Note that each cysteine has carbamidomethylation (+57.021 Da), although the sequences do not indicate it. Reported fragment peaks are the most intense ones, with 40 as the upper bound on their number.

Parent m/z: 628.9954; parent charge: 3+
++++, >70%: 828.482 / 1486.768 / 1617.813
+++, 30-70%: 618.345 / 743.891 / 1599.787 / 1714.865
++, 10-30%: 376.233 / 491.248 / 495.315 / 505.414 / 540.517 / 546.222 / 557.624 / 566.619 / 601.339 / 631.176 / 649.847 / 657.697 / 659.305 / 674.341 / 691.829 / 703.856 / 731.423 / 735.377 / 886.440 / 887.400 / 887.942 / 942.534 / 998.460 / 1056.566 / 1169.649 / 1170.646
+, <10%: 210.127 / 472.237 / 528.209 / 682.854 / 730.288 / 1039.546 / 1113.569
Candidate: LGPMSTELNNPLKDIDK, confident
Explained intensity: 74%
Fragment annotation: {"y5": 618.345, "y6": 731.423, "y7": 828.482, "y8": 942.534, "y9": 1056.566, "y10": 1169.649, "y11²⁺": 649.847, "y13": 1486.768, "y13²⁺": 743.891, "y14": 1617.813, "y15": 1714.865, "y16²⁺": 886.440, "y4-H2O": 472.237, "y9-NH3": 1039.546, "y13-NH3²⁺": 735.377, "y14-H2O": 1599.787, "int PMSTE": 546.222, "int PMSTEL": 659.305, "y10 M+1": 1170.646}

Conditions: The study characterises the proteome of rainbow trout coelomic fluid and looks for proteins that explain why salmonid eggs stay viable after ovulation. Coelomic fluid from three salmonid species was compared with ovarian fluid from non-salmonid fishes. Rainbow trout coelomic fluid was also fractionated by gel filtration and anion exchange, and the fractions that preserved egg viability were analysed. The protein sample was treated with trypsin for digestion. Instrument: timsTOF Pro.